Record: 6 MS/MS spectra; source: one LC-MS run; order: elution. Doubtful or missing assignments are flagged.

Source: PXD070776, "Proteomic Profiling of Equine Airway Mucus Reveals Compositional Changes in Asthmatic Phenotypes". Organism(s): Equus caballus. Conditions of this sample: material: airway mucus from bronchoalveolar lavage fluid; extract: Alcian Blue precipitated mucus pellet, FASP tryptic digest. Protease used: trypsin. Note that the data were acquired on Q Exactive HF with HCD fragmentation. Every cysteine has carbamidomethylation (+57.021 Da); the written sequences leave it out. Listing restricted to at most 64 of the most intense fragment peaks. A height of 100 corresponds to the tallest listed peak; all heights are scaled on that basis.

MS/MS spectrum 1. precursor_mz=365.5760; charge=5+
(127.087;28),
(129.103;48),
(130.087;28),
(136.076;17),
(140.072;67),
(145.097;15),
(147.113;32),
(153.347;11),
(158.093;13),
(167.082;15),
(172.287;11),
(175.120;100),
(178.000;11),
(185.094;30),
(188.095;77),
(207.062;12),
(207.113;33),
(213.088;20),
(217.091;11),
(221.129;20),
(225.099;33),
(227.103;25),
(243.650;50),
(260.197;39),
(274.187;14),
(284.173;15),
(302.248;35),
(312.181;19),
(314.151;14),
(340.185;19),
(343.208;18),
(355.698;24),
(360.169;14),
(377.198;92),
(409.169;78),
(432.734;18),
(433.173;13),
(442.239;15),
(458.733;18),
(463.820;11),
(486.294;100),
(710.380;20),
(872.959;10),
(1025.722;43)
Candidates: unknown

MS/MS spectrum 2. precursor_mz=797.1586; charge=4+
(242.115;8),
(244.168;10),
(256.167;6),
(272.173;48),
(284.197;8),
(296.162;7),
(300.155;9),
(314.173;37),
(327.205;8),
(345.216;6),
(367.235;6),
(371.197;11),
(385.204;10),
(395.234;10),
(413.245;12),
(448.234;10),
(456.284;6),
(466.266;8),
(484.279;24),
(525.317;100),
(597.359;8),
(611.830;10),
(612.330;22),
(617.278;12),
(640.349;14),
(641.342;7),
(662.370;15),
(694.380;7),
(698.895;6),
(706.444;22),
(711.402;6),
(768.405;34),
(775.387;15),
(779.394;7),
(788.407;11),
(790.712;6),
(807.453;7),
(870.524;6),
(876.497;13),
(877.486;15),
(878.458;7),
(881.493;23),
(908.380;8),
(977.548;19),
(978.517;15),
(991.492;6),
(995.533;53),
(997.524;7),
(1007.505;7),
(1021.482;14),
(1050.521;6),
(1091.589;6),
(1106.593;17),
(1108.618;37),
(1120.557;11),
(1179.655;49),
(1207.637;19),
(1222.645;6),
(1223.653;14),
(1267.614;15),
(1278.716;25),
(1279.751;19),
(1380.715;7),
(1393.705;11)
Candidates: unknown

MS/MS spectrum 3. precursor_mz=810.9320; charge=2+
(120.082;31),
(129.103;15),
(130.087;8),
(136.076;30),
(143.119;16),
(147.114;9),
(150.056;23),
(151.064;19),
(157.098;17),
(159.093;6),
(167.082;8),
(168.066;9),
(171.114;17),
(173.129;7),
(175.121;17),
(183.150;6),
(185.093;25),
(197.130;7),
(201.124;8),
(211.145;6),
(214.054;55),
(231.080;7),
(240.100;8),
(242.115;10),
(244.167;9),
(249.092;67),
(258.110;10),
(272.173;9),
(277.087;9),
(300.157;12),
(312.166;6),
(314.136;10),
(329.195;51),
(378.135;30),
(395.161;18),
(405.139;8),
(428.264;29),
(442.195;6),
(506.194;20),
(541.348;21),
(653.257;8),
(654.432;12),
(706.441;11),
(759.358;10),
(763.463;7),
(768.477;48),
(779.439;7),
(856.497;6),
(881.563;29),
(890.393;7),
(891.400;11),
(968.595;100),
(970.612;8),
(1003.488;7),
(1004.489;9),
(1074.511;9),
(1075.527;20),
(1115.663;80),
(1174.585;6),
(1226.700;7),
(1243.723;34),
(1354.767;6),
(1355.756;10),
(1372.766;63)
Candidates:
#1 TM[Oxidation]EQFSINLIVGPR: 99%
Modified residues: oxidation on M2
Precursor mass error: +9.4 ppm
Matched peaks:
- imm F, 120.08
- internal VG-CO, 129.10
- internal VG, 157.10
- internal SI-CO, 173.13
- y1, 175.12
- b2-CH4SO, 185.09
- internal SI, 201.12
- b2-H2O, 231.08
- internal EQ-H2O, 240.10
- b2, 249.09
- internal EQ, 258.11
- y2, 272.17
- internal M[Oxidation]E, 277.09
- y3-NH3, 312.17
- b3-CH4SO, 314.14
- y3, 329.20
- b3, 378.14
- y4, 428.26
- b4-CH4SO, 442.20
- b4, 506.19
- y5, 541.35
- b5, 653.26
- y6, 654.43
- y7, 768.48
- y8, 881.56
- y9, 968.60
- y10, 1115.66
- y11-NH3, 1226.70
- y11, 1243.72
- y12-H2O, 1354.77
- y12, 1372.77

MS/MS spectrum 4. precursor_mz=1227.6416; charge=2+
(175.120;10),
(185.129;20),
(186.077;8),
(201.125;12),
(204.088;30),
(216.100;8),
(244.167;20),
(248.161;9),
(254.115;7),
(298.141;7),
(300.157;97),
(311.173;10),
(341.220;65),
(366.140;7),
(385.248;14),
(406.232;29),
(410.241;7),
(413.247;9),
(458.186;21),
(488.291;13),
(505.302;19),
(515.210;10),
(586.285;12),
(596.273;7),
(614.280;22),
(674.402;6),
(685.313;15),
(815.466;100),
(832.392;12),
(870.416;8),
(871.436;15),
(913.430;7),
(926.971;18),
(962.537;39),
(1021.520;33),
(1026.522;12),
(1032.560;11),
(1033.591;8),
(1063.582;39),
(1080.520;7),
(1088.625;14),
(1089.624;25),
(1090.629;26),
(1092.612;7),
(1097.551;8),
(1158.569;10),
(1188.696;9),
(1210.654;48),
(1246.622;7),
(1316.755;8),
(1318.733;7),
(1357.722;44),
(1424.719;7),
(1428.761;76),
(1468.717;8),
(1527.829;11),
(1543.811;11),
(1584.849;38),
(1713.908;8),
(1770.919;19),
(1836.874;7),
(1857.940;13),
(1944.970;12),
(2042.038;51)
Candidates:
#1 ALDLPSSGEGVAFFTFPNVVSATK: 99%
Modified residues: none
Precursor mass error: +8.5 ppm
Matched peaks:
- b2, 185.13
- y2, 248.16
- b3, 300.16
- internal PNV, 311.17
- a4, 385.25
- y4, 406.23
- internal PNVV, 410.24
- b4, 413.25
- y5, 505.30
- internal PSSGEG, 515.21
- y8, 815.47
- b9, 870.42
- y9, 962.54
- y20(2+), 1021.52
- b11, 1026.52
- y10, 1063.58
- b12, 1097.55
- y11, 1210.65
- y12, 1357.72
- y13, 1428.76
- y14, 1527.83
- y15, 1584.85
- y16, 1713.91
- y17, 1770.92
- y18, 1857.94
- y19, 1944.97
- y20, 2042.04

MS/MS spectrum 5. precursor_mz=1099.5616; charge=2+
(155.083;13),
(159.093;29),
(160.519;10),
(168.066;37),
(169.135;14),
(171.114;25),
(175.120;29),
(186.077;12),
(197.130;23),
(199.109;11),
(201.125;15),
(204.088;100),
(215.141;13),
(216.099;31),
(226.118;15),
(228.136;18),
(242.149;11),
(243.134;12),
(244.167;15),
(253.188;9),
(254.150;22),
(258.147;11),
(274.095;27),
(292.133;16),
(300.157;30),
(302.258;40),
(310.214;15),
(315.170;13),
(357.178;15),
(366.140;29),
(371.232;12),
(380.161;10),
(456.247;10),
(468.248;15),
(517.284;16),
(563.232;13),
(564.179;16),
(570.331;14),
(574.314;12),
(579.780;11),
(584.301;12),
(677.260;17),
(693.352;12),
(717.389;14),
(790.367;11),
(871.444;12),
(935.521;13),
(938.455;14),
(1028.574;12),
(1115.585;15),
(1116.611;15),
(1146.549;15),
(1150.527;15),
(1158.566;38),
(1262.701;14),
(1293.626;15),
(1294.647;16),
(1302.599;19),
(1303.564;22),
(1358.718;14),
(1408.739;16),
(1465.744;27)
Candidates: no reliable match

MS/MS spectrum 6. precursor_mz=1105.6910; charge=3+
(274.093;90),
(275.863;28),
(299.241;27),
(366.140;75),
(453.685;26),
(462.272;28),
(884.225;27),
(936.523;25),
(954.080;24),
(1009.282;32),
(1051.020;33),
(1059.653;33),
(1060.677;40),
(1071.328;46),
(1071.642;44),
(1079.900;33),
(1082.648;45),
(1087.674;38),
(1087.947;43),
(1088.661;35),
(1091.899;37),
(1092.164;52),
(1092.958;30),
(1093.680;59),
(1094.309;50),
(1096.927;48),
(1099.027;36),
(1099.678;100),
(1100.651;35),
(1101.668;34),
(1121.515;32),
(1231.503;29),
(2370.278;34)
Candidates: not identified